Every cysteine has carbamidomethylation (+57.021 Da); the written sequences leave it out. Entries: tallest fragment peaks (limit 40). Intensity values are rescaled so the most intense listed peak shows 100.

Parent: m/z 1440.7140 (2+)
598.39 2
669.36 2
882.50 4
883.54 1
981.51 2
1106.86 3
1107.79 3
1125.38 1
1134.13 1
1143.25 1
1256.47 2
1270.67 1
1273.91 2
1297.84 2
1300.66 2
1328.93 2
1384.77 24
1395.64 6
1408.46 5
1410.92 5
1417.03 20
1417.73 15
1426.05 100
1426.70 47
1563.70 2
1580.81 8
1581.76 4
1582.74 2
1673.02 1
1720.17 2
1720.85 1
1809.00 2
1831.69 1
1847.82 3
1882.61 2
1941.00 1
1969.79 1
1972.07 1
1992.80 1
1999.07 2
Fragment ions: 882.50 = y10+ | 981.51 = y11+ +V | 1384.77 = y16+ | 1580.81 = y18+ +PV | 1106.86 = y24++ | 598.39 = b6+ | 669.36 = b7+ +A | 1300.66 = b13+ | 1999.07 = b21+ | 1847.82 = y21-NH3+ | 883.54 = y10+ 13C | 1581.76 = y18+ 13C
Shortlist:
1. [Delta:H(2)C(2)]-SLGSVQAPSYGARPVSSAASVYAGAGGSGSR (35%)

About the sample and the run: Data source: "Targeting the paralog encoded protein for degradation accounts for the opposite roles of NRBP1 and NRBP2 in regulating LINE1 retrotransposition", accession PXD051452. Sample species: Homo sapiens. Sample conditions: strain: MCF-7; material: cells; extract: immunoprecipitate, in-gel trypsin digest. Cleaved with trypsin. Expect fragment mass errors of up to 0.5 m/z.